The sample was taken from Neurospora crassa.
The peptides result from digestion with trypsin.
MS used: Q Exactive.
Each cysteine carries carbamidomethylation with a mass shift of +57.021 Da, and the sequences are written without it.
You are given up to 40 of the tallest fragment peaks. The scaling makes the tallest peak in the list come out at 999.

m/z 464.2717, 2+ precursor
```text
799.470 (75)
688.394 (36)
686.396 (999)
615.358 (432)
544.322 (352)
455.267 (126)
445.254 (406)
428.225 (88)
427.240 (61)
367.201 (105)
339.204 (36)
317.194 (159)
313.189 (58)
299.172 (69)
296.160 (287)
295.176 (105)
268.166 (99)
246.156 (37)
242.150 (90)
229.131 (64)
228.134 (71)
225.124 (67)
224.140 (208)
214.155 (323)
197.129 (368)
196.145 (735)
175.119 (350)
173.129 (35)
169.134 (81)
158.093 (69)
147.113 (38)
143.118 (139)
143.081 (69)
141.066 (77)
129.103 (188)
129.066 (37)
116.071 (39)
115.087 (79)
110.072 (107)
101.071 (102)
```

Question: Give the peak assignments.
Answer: y1 +R = 175.119 | y2 +A = 246.156 | y3 +A = 317.194 | y4 +Q = 445.254 | y5 +V = 544.322 | y6 +A = 615.358 | y7 +A = 686.396 | b2 +QL = 242.150 | b3 +A = 313.189 | y1-NH3 = 158.093 | y2-NH3 = 229.131 | y4-H2O = 427.240 | y4-NH3 = 428.225 | b2-H2O = 224.140 | b2-NH3 = 225.124 | b3-H2O = 295.176 | b3-NH3 = 296.160 | b4-NH3 = 367.201 | a1 = 101.071 | a2 = 214.155 | precursor-H2O++ = 455.267 | int. AA-CO = 115.087 | int. AA = 143.081 | int. VQ = 228.134 | int. AVQ = 299.172

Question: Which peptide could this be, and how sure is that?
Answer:
#1 QLAAVQAAR (high, 99%)